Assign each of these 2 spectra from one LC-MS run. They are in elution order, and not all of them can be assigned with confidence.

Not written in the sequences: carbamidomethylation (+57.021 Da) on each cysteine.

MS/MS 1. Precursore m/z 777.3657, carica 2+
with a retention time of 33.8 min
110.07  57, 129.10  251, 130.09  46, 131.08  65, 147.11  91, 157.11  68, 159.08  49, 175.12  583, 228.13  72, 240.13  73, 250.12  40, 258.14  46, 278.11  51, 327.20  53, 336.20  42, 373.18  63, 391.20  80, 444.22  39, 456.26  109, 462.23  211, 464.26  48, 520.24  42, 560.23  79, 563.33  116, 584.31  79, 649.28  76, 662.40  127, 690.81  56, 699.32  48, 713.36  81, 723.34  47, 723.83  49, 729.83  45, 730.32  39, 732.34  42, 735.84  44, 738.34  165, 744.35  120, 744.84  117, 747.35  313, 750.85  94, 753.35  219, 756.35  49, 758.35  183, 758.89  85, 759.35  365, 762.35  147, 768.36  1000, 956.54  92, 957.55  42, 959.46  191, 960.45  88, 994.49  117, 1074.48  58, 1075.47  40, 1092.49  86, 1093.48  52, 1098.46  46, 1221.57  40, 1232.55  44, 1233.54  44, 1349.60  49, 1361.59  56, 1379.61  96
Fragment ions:
y1 175.12
y3 391.20
y4 462.23
y9 1098.46
y12 2+ 699.32
b4 456.26
b5 584.31
b6 713.36
b9 1092.49
b12 1379.61
y1-H2O 157.11
y3-H2O 373.18
y4-H2O 444.22
y12-NH3 2+ 690.81
b9-H2O 1074.48
b9-NH3 1075.47
b11-H2O 1232.55
b11-NH3 1233.54
b12-H2O 1361.59
precursor-H2O 2+ 768.36
Proposed sequence: RVAEQELLDASER, carrying a calcium ion in place of two protons (+37.947 Da) at an undetermined site
Reliability: 0.90
Close rivals: -

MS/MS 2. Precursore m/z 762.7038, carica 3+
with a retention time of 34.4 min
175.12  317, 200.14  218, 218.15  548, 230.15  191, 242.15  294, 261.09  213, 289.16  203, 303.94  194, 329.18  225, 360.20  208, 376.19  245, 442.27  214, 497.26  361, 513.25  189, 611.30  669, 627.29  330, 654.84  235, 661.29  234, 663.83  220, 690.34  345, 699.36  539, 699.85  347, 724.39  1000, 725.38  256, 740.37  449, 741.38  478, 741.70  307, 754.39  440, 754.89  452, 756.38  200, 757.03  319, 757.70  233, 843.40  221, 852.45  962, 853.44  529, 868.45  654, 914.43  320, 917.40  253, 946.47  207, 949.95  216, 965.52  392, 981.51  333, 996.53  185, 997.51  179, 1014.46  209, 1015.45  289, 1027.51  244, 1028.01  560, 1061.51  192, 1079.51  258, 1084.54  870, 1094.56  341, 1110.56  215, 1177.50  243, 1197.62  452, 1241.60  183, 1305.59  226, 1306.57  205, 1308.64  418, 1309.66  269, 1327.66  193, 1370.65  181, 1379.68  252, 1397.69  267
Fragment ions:
y1 175.12
y2 289.16
y3 360.20
y4 497.26
y5 611.30
y6 724.39
y7 852.45
y8 965.52
y9 1094.56
y10 1241.60
y11 1370.65
y16 2+ 949.95
y17 2+ 1015.45
y18 2+ 1079.51
b11 2+ 661.29
precursor-NH3 3+ 757.03
Proposed sequence: KKMEGDLNEM[Oxidation]EIQLNHANR
Reliability: 0.70
Close rivals: -

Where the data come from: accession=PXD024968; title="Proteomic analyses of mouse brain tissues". Organism(s): Mus musculus. The sample was digested using trypsin. The instrument in this experiment was Q Exactive HF; ions were fragmented by HCD.